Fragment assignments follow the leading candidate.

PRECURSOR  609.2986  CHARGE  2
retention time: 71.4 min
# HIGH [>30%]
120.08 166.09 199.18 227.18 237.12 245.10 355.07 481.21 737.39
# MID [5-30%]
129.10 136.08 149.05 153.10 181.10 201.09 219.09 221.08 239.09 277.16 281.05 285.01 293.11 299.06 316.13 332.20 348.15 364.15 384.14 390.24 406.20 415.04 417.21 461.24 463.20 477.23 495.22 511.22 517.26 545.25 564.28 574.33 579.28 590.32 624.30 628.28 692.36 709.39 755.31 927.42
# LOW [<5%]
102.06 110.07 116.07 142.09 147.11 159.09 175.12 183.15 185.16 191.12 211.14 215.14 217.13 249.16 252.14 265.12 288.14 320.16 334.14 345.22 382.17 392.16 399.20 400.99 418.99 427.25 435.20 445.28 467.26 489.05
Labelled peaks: 102.06 is immonium E; 120.08 is immonium F; 136.08 is immonium Y; 166.09 is y1; 199.18 is a2; 227.18 is b2; 237.12 is y2; 245.10 is int PM(ox); 249.16 is int LY-CO; 265.12 is int YE-CO; 277.16 is int LY; 293.11 is int YE; 316.13 is int PM(ox)A; 320.16 is y3-CH4SO; 348.15 is int EAF; 364.15 is int YEA; 390.24 is b3; 406.20 is int LYE; 417.21 is y4-CH4SO; 477.23 is int LYEA; 481.21 is y4; 511.22 is int YEAF; 564.28 is y5-CH4SO; 590.32 is b5; 628.28 is y5; 709.39 is a6; 737.39 is b6; 927.42 is y8-CH4SO
Possible peptides:
1. LLYEAFPM(ox)AF: likely, 80%
2. LLYEAFP(ox)MAF: long shot, 15%

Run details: Proteolysis: trypsin.